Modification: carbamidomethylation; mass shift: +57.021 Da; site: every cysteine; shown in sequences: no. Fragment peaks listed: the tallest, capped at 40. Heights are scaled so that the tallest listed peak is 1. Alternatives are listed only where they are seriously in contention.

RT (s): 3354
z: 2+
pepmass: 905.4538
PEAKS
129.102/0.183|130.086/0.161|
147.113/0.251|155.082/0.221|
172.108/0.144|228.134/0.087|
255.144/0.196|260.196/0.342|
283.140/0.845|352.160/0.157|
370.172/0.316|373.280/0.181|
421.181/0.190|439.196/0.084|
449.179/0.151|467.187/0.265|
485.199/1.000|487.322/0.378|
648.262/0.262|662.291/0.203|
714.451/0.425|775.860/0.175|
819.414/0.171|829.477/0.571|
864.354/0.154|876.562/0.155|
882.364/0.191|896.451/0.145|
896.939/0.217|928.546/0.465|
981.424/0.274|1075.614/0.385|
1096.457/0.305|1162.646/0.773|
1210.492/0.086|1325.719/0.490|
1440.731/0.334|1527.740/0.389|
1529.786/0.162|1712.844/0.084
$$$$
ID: PGQSN[Deamidated]YSFVDNLNLLK, almost certain
PTMs: deamidation on N5
Share of listed intensity explained: 86%
Bonds covered: 15 of 15
Neutral mass: 1808.893 Da
Matched peaks: 129.102: y1-H2O; 130.086: y1-NH3; 147.113: y1; 155.082: b2; 228.134: internal NL; 255.144: a3; 260.196: y2; 283.140: b3; 352.160: b4-H2O; 370.172: b4; 373.280: y3; 467.187: b5-H2O; 485.199: b5; 487.322: y4; 648.262: b6; 714.451: y6; 819.414: y14-H2O++; 829.477: y7; 864.354: b8-H2O; 882.364: b8; 896.451: precursor-H2O++; 896.939: precursor-NH3++; 928.546: y8; 981.424: b9; 1075.614: y9; 1096.457: b10; 1162.646: y10; 1210.492: b11; 1325.719: y11; 1440.731: y12; 1712.844: y15

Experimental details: The origin of the sample is Homo sapiens. The peptides result from digestion with trypsin. Note that fragmentation was by HCD.